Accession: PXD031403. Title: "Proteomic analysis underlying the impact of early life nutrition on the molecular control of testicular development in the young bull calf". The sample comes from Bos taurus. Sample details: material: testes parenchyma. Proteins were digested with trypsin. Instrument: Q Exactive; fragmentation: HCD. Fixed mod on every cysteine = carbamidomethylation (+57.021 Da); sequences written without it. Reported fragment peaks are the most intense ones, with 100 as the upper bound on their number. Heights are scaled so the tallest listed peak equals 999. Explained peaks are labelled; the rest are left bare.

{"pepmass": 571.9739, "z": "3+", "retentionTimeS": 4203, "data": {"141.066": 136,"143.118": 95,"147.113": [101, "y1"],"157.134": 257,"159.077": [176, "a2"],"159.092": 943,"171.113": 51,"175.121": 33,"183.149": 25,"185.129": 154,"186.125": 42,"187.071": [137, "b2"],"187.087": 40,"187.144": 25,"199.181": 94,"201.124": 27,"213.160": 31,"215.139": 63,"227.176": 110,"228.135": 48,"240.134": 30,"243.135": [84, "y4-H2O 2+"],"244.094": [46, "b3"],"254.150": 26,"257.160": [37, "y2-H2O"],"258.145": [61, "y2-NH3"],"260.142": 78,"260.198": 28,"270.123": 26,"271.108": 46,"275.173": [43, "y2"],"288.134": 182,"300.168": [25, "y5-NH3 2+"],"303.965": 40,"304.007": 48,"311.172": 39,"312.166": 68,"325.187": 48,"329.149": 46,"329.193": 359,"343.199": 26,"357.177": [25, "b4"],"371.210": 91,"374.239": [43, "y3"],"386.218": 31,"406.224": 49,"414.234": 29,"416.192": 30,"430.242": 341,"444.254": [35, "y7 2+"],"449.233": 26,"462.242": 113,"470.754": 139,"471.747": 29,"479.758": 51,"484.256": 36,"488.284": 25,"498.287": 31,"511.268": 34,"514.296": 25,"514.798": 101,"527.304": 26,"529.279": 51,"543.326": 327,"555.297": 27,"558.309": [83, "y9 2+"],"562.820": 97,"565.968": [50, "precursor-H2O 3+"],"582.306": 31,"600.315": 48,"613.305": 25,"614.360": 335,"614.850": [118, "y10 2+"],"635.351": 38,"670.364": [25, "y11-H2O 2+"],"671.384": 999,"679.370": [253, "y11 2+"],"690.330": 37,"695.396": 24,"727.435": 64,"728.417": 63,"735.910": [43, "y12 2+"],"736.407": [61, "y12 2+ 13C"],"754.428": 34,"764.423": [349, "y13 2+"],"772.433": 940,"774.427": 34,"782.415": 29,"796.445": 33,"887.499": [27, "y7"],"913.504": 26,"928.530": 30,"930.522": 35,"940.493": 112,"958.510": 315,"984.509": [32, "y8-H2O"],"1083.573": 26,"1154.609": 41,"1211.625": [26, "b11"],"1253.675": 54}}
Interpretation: GEGIEILDRDIEVQK, probability 99%
Calculated mass: 1712.8945 Da
Mass error: +3.1 ppm
Backbone bonds with an ion: 10 of 14
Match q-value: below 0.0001
From protein: PPFIA binding protein 1 (PPFIBP1, F1MQQ8)
Location: 293-307
Taxon: Bos taurus
Order taken from the database: G1-E2, L7-D8, R9-I11
Likely interfering peptide: ALWTGALTPGR/2 at m/z 571.82, with 185.129 (b2), 329.193 (y3), 371.210 (b3), 430.242 (y4), 529.279 (b5), 543.326 (y5), 600.315 (b6), 614.360 (y6), 671.384 (y7), 772.433 (y8), 958.510 (y9)